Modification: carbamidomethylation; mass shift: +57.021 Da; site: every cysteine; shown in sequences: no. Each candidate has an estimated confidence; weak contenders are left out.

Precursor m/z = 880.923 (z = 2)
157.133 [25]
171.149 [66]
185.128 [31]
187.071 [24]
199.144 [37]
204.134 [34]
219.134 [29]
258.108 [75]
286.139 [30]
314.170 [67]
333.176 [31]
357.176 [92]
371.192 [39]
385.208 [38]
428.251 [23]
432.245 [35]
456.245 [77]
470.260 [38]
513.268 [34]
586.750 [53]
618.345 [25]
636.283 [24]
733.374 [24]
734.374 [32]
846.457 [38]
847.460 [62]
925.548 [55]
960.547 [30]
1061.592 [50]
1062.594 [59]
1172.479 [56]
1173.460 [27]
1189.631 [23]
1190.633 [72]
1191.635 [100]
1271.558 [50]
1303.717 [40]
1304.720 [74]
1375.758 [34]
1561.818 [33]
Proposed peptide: IAGEAASYFDM[Oxidation]VISAIS (90%)
Mods: oxidation on M11 | Share of listed intensity explained: 12% | Measured neutral mass: 1759.831 Da | Termini: one end was not made by the enzyme
Peak identities: 157.13 = a2, 185.13 = b2, 219.13 = y2, 371.19 = b4, 513.27 = b6, 1271.56 = b12

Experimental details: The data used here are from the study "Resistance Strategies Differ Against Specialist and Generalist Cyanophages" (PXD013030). Sample conditions: organism: Synechococcus; treatment: cyanophage infection. Proteolysis was carried out with trypsin. Acquisition details: instrument Q Exactive, fragmentation HCD.